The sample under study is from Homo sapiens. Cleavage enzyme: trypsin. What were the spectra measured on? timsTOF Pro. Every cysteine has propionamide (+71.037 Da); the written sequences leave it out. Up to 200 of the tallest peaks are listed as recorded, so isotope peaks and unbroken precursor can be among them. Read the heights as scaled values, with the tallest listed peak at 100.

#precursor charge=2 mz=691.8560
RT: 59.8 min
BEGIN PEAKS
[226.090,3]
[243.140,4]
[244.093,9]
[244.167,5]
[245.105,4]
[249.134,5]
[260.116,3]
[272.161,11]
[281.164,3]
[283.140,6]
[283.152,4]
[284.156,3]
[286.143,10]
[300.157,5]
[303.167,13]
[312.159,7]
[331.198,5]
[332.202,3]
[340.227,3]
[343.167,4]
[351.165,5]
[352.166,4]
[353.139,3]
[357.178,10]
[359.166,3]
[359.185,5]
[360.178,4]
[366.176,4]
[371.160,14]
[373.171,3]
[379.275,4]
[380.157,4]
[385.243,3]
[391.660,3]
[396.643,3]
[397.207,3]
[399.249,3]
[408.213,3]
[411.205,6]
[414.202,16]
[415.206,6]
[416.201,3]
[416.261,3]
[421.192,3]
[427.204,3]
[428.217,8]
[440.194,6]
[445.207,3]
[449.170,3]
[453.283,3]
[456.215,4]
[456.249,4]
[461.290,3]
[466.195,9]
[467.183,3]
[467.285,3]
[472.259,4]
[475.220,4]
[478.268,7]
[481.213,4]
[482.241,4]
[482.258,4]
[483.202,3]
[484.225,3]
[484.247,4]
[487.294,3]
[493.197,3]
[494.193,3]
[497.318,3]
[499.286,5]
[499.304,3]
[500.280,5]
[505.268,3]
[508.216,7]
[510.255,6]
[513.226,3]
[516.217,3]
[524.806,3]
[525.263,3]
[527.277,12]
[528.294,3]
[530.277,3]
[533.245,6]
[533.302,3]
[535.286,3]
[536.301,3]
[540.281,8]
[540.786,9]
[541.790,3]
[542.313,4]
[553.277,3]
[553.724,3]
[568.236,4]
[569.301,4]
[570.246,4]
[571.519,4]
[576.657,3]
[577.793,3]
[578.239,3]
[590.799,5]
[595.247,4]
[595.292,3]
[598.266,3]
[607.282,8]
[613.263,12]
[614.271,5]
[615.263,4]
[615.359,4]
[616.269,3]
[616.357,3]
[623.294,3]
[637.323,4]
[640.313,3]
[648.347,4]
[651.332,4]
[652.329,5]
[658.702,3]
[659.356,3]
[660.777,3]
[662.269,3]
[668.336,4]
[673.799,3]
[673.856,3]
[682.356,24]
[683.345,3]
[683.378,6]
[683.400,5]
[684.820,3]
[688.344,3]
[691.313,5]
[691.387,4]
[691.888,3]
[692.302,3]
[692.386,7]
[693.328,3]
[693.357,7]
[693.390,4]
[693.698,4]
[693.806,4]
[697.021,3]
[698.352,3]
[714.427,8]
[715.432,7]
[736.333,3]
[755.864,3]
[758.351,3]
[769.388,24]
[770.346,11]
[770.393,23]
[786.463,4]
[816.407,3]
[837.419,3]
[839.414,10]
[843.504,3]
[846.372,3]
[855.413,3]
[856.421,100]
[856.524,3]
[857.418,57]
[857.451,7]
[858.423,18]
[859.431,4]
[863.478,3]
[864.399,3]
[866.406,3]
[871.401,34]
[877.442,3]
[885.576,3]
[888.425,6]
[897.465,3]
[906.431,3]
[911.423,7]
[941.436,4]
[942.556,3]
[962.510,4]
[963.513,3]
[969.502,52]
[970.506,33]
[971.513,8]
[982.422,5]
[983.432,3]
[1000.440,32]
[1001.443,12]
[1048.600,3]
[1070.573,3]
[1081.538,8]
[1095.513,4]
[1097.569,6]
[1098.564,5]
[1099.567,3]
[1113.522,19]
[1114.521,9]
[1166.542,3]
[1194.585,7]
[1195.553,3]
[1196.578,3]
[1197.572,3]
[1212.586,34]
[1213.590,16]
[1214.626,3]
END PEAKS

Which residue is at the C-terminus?
Lysine, K.

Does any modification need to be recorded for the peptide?
No, none.

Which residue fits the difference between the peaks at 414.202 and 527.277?
Delta = 113.075; match: leucine or isoleucine (L/I) (residue mass 113.084).

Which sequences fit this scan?
AVDQISSGFFSPK (almost certain, 99%)

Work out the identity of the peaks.
856.421 [y(8)], 857.418 [y(8) iso1], 969.502 [y(9)], 1212.586 [y(11)], 970.506 [y(9) iso1], 769.388 [y(7)], 682.356 [y(6)], 770.393 [y(7) iso1], 858.423 [y(8) iso2], 1213.590 [y(11) iso1], 414.202 [b(4)], 527.277 [b(5)], 357.178 [internal DQI], 286.143 [b(3)], 540.786 [y(10)-H2O^2 iso1], 540.281 [y(10)-H2O^2], 971.513 [y(9) iso2], 1194.585 [y(11)-H2O], 478.268 [y(4)], 888.425 [b(9)-NH3], 415.206 [b(4) iso1], 1097.569 [y(10)], 510.255 [b(5)-NH3], 244.167 [y(2)], 331.198 [y(3)], 499.286 [a(5)], 1098.564 [y(10) iso1], 456.249 [internal VDQI], 859.431 [y(8) iso3], 352.166 [internal GFF], 1195.553 [y(11)-NH3], 1099.567 [y(10) iso2], 683.345 [precursor-NH3^2]

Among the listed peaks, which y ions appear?
y2, y3, y4, y6, y7, y8, y9, y10 and y11.